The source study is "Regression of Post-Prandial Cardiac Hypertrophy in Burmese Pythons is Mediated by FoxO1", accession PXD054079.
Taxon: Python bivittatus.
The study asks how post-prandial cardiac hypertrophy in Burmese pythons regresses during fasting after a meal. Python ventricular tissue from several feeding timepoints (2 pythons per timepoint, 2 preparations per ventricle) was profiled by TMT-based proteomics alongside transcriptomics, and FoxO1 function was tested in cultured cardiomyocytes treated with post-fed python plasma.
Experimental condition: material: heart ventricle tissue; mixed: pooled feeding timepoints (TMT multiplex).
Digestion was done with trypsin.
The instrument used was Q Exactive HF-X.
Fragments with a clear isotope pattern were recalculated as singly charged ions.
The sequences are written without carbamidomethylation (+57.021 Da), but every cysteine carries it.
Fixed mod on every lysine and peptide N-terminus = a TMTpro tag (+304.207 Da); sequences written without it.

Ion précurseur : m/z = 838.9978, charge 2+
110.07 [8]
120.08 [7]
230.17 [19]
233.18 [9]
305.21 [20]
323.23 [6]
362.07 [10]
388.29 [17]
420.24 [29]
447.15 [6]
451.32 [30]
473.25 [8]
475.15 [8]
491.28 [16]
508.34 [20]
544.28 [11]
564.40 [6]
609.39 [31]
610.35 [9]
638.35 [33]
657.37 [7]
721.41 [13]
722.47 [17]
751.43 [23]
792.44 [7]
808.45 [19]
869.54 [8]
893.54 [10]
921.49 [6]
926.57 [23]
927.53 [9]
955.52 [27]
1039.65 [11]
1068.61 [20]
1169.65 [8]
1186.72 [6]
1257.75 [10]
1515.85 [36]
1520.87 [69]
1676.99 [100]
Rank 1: DAFLGFITGK (near certain)
Calculated mass: 1675.9794 Da
Error: +1.0 ppm
Matched intensity: 65%
Bond coverage: 9 of 9
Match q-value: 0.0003
Protein match: Isoleucine--tRNA ligase, mitochondrial (IARS2, A0A9F2WAB4)
Observed mass: 1675.981 Da
Order not shown by the fragments: none
Peaks accounted for:
1676.99,precursor
638.35,b3
609.39,y3
451.32,y1
420.24,b1
955.52,b6
751.43,b4
926.57,y6
1068.61,b7
508.34,y2
305.21,tag ion
808.45,b5
722.47,y4
491.28,b2
1039.65,y7
1257.75,y9
927.53,a6
610.35,a3
869.54,y5
1169.65,b8
120.08,Imm-F
1186.72,y8